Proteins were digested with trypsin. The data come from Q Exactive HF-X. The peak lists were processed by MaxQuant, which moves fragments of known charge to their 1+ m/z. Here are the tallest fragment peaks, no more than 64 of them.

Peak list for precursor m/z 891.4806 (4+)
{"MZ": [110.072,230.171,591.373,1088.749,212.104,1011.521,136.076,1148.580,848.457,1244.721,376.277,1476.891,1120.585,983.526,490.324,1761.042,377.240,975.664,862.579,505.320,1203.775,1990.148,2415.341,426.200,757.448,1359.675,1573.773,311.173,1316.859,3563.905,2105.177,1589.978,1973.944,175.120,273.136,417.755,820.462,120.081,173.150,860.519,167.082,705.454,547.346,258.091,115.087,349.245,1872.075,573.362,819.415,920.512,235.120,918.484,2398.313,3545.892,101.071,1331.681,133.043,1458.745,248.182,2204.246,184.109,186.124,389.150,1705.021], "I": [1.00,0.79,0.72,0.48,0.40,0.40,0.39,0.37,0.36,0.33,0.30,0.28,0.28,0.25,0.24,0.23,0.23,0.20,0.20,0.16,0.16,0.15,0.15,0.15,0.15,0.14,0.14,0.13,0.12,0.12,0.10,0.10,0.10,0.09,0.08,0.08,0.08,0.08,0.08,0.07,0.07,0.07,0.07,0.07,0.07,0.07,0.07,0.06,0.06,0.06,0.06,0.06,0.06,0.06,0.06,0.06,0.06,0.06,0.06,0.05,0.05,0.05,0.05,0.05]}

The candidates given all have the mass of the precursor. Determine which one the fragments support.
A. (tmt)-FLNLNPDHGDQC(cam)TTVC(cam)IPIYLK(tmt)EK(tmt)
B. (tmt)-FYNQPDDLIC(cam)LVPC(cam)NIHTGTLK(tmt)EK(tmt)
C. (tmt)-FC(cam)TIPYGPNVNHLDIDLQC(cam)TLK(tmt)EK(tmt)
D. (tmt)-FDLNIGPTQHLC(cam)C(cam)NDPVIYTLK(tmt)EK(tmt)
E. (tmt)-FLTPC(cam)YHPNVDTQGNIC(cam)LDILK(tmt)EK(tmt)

E, that is, (tmt)-FLTPC(cam)YHPNVDTQGNIC(cam)LDILK(tmt)EK(tmt).

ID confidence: 99%
Fragment matches: Imm-Q (101.071), Imm-H (110.072), Imm-F (120.081), Imm-C(cam) (133.043), Imm-Y (136.076), int PN-CO (184.109), int PN (212.104), intact tag (230.171), int HP (235.120), int PC(cam) (258.091), int PNV (311.173), a_1 (349.245), y_1 (376.277), b_1 (377.240), int C(cam)LD (389.150), int PNVD (426.200), b_2 (490.324), y_2 (505.320), b_3-H2O (573.362), b_3 (591.373), a_5 (820.462), b_5 (848.457), y_3 (862.579), y_4 (975.664), a_6 (983.526), b_6 (1011.521), y_5 (1088.749), a_7 (1120.585), b_7 (1148.580), y_6 (1203.775), y_7 (1316.859), a_9 (1331.681), b_9 (1359.675), b_10 (1458.745), y_8 (1476.891), b_11 (1573.773), y_9 (1589.978), y_11 (1761.042), y_12-NH3 (1872.075), b_15 (1973.944), y_13 (1990.148), y_14 (2105.177), y_15 (2204.246), y_17-NH3 (2398.313), y_17 (2415.341)